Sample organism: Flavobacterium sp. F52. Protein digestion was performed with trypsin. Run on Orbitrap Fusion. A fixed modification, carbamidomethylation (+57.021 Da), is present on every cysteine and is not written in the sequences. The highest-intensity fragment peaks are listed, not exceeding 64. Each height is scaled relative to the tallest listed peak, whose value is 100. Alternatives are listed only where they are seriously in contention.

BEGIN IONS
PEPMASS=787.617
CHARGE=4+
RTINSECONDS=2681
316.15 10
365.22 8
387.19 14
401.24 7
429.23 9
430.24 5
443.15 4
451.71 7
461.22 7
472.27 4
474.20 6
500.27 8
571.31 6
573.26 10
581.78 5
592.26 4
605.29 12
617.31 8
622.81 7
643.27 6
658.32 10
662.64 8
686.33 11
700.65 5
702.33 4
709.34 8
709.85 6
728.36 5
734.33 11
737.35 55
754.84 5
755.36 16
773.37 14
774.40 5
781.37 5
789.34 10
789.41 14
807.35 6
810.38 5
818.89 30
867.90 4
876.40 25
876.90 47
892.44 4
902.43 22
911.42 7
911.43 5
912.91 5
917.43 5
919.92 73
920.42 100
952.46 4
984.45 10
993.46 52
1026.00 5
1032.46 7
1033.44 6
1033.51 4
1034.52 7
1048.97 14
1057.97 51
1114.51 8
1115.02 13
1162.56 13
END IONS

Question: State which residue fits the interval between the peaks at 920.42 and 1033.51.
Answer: Spacing 113.09 -> leucine or isoleucine (L/I), residue mass 113.08.

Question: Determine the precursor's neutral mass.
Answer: 3146.439 Da, which is the difference m/z − 1.00728 multiplied by 4.

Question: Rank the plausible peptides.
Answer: LSDIAADSFIEFSDYGTAVLDHYHDAFK - very high

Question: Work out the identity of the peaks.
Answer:
316.15,b3
365.22,y3
387.19,int(SDIA)
401.24,a4
429.23,b4
472.27,a5
500.27,b5
571.31,b6
617.31,y5
622.81,y10^2+
658.32,y11^2+
662.64,y17^3+
686.33,b7
728.36,y13-H2O^2+
737.35,y13^2+
755.36,b8-H2O
773.37,b8
810.38,y14-NH3^2+
818.89,y14^2+
867.90,y15-NH3^2+
876.40,y15^2+
876.90,y15^2+ M+1
892.44,a9
902.43,b9-H2O
911.42,y16-NH3^2+
917.43,y7
919.92,y16^2+
920.42,b9
984.45,y17-H2O^2+
993.46,y17^2+
1032.46,y8
1033.51,b10
1048.97,y18-H2O^2+
1057.97,y18^2+
1114.51,y19^2+
1115.02,y19^2+ M+1
1162.56,b11

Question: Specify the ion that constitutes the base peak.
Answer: The peak at m/z 920.42 is b9: the first 9 residues (LSDIAADSF), charge 1+.

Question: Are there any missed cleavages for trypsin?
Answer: Count: 0.

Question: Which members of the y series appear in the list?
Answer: y3, y5, y7, y8, y10, y11, y13, y14, y15, y16, y17, y18 and y19.

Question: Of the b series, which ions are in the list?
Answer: b3, b4, b5, b6, b7, b8, b9, b10 and b11.